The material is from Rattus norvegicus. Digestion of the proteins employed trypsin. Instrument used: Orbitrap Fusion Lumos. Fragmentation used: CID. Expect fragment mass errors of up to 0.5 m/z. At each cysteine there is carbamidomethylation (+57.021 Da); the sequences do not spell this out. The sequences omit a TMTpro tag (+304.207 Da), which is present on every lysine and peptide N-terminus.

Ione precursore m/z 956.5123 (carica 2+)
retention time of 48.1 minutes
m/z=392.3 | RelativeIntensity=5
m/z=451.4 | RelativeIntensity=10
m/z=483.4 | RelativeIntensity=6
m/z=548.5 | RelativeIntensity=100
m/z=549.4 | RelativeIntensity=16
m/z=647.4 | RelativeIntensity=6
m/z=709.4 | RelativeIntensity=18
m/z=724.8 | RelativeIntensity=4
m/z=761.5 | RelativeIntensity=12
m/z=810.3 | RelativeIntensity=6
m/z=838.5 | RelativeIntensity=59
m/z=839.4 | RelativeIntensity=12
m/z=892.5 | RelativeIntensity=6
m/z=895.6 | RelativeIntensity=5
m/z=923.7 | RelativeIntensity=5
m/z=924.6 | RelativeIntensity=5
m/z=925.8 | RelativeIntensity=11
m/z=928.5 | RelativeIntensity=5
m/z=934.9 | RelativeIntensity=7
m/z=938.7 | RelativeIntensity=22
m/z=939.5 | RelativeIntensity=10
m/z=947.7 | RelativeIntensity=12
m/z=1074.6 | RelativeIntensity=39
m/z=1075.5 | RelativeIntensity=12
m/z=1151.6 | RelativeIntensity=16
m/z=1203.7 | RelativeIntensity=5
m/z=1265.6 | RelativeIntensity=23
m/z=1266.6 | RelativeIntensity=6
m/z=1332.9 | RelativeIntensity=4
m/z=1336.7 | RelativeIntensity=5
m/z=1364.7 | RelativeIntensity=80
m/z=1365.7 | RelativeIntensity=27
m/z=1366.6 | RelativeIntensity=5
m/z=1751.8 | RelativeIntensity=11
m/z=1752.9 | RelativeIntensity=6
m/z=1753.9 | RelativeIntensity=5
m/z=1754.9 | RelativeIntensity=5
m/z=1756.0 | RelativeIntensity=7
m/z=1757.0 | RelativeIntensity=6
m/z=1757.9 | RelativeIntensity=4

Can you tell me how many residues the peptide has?
The peptide is 12 residues long.

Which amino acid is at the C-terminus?
K, lysine.

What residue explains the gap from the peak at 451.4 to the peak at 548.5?
Observed 97.1, residue mass 97.1, matched to proline (P).

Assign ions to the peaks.
mz,ion
392.3,b1
451.4,y1
548.5,y2
549.4,y2 iso1
647.4,y3
709.4,b4
761.5,y4
838.5,b5
839.4,b5 iso1
947.7,parent-H2O++
1074.6,y7
1075.5,y7 iso1
1151.6,b8
1203.7,y8
1265.6,b9
1266.6,b9 iso1
1332.9,y9
1336.7,a10
1364.7,b10
1365.7,b10 iso1

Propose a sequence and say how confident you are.
SSTEEPSENVPK (almost certain)

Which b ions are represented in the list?
b1, b4, b5, b8, b9 and b10.

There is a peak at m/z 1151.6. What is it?
That peak, m/z 1151.6, is b8: the first 8 residues (SSTEEPSE), charge 1+.